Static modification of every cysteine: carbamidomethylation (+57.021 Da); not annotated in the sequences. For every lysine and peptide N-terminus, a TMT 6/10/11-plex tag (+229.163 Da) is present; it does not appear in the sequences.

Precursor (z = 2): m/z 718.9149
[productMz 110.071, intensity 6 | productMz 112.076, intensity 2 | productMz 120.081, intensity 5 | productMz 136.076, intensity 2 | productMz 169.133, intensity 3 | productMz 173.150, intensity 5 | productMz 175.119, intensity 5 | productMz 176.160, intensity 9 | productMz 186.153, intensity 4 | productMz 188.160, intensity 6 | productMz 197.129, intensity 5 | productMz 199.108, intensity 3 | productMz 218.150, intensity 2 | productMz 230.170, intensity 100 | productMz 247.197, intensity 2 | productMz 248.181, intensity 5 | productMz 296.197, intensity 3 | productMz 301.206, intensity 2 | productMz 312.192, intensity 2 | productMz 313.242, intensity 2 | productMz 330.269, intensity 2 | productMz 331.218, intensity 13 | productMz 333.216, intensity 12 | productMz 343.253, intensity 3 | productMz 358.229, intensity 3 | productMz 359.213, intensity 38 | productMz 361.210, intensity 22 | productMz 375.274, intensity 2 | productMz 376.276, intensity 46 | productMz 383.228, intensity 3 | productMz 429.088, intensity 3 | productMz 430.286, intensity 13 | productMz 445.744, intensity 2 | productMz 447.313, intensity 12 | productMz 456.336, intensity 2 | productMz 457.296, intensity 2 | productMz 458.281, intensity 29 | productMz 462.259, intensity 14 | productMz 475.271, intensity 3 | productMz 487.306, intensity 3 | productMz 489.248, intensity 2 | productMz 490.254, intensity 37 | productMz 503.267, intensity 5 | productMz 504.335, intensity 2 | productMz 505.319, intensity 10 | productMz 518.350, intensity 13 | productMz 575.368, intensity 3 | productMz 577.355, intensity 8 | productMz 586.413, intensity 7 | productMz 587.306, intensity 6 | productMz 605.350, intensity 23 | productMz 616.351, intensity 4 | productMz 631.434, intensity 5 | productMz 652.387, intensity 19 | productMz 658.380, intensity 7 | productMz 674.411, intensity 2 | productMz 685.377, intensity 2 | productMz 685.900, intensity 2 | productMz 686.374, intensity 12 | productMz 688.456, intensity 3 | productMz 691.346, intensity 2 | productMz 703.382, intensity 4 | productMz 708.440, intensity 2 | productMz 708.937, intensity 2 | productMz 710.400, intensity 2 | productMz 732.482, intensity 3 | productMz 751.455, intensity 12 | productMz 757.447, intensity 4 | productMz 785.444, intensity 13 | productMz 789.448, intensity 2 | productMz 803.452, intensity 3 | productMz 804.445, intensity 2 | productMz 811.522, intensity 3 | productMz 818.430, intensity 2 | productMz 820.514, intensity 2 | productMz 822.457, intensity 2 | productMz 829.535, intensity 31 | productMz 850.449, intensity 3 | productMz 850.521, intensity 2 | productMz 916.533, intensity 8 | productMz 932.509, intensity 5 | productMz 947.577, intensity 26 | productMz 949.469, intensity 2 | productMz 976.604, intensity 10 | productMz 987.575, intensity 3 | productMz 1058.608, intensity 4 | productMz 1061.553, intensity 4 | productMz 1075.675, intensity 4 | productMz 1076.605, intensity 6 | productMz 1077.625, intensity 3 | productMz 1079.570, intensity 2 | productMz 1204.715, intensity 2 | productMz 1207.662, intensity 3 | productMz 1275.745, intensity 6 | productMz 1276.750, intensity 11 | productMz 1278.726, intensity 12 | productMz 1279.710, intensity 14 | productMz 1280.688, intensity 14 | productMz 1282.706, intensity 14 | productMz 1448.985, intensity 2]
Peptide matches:
  MEPVVFEK	99%
PTMs: only the fixed ones
Theoretical neutral mass: 1435.8151 Da
Backbone bonds with an ion: 7 of 7
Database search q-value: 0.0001
Order taken from the database: none
Explained peaks: 120.081: imm F | 230.170: whole tag | 296.197: int PVV | 333.216: a1 | 361.210: b1 | 376.276: y1 | 462.259: a2 | 487.306: y2-H2O | 490.254: b2 | 505.319: y2 | 587.306: b3 | 652.387: y3 | 658.380: a4 | 686.374: b4 | 710.400: p-NH3 2+ | 751.455: y4 | 757.447: a5 | 785.444: b5 | 850.521: y5 | 932.509: b6 | 947.577: y6 | 1058.608: y7-H2O | 1061.553: b7

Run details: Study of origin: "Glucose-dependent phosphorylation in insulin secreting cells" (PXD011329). The sample material stems from Rattus norvegicus. Experimental condition: strain: INS-1E; material: cell lysate; medium: Krebs-Ringer bicarbonate HEPES buffer; multiplexed conditions: high glucose 16.7 mM and low glucose 2.5 mM at 5, 30 and 60 min. Proteolytic enzyme: trypsin. What were the spectra measured on? LTQ Orbitrap Elite.